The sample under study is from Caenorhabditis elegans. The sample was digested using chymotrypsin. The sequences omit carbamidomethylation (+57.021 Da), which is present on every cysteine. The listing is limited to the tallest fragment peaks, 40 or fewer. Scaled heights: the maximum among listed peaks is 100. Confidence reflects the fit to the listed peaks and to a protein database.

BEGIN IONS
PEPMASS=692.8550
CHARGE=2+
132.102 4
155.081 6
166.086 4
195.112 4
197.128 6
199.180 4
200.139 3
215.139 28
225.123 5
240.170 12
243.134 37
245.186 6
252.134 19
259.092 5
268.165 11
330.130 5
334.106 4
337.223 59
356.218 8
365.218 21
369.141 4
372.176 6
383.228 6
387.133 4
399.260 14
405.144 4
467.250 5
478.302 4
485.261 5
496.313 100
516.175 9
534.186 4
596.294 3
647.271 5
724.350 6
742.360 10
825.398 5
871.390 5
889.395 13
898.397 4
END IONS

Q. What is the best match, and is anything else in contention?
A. ELLEEAGM[Oxidation]PPGIL (almost certain)

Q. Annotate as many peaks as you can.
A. {"132.102": "y1", "155.081": "int. PG", "195.112": "int. PP", "215.139": "a2", "225.123": "b2-H2O", "243.134": "b2", "245.186": "y2", "252.134": "int. PPG", "259.092": "int. EE", "268.165": "int. PGI", "330.130": "int. EEA", "356.218": "b3", "365.218": "int. PPGI", "372.176": "int. LEE", "399.260": "y4", "405.144": "int. EAGM[Oxidation]", "467.250": "b4-H2O", "485.261": "b4", "496.313": "y5", "596.294": "b5-H2O", "724.350": "b7-H2O", "742.360": "b7", "825.398": "b8-CH4SO", "871.390": "b8-H2O", "889.395": "b8"}

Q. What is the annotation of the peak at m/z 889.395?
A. It is b8 at m/z 889.395: the first 8 residues (ELLEEAGM), charge 1+.

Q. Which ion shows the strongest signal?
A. The peak at m/z 496.313 is y5: the last 5 residues (PPGIL), charge 1+.

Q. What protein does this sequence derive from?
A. Multifunctional fusion protein (alh-6, G5EC31), residues 247 to 259.